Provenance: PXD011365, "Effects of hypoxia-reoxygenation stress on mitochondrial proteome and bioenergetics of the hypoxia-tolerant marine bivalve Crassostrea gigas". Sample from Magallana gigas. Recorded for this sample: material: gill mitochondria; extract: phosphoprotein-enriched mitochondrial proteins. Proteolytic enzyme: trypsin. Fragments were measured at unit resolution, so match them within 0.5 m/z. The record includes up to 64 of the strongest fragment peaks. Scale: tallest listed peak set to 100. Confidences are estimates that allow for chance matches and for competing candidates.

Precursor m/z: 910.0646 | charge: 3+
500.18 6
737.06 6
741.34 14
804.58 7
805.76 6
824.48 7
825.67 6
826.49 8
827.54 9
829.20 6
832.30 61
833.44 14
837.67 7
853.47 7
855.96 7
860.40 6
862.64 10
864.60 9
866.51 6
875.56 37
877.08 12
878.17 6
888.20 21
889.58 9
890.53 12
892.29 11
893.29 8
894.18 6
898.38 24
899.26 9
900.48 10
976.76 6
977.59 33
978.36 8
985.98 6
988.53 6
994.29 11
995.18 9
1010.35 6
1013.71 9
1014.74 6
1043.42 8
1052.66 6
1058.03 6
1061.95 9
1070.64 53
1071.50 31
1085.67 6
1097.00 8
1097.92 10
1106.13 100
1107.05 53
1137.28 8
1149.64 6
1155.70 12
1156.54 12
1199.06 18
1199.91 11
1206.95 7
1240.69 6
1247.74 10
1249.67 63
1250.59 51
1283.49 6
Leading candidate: MVTSVAWTEDHPVC[Carbamidomethyl]NLFSC[Carbamidomethyl]GFDR 90%
Modified residues: carbamidomethylation on C14 and carbamidomethylation on C19; Elemental formula: C118H174N32O37S3; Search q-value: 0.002; Precursor neutral mass: 2727.172 Da
What each peak is: 741.34 y6; 888.20 y7; 862.64 y14++; 977.59 y16++; 1070.64 y17++; 1106.13 y18++; 1155.70 y19++; 1199.06 y20++; 1249.67 y21++; 864.60 b15++; 994.29 b17++; 500.18 b5-H2O